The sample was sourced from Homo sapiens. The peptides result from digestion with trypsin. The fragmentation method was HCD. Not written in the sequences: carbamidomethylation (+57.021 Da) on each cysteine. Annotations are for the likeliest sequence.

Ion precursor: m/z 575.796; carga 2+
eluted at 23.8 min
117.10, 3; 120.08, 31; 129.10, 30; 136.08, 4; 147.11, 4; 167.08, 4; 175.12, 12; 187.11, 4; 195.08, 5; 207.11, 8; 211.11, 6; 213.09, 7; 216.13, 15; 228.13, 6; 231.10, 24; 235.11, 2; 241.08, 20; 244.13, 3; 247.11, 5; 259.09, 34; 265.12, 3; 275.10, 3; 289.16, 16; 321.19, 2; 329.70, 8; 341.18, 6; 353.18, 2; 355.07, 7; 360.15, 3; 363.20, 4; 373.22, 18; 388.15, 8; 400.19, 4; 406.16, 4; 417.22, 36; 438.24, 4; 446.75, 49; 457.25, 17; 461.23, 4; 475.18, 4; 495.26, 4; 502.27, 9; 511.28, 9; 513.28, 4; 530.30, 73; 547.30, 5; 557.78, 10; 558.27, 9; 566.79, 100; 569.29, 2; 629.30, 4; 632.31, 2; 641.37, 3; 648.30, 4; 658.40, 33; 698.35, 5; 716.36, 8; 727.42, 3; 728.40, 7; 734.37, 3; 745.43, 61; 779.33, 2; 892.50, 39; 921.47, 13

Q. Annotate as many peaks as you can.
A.
175.12: y1
289.16: y2
417.22: y3
530.30: y4
658.40: y5
329.70: y5++
745.43: y6
373.22: y6++
892.50: y7
446.75: y7++
511.28: y8++
259.09: b2
406.16: b3
734.37: b6
400.19: y3-NH3
513.28: y4-NH3
641.37: y5-NH3
321.19: y5-NH3++
727.42: y6-H2O
728.40: y6-NH3
438.24: y7-NH3++
502.27: y8-H2O++
241.08: b2-H2O
388.15: b3-H2O
475.18: b4-H2O
716.36: b6-H2O
231.10: a2
566.79: precursor-H2O++
207.11: int. FS-CO
216.13: int. SK
235.11: int. FS
363.20: int. FSK
120.08: Imm-F

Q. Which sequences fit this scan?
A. EEFSKLQNR
ID confidence: confident, 99%

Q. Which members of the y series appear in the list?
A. y1, y2, y3, y4, y5, y6, y7 and y8.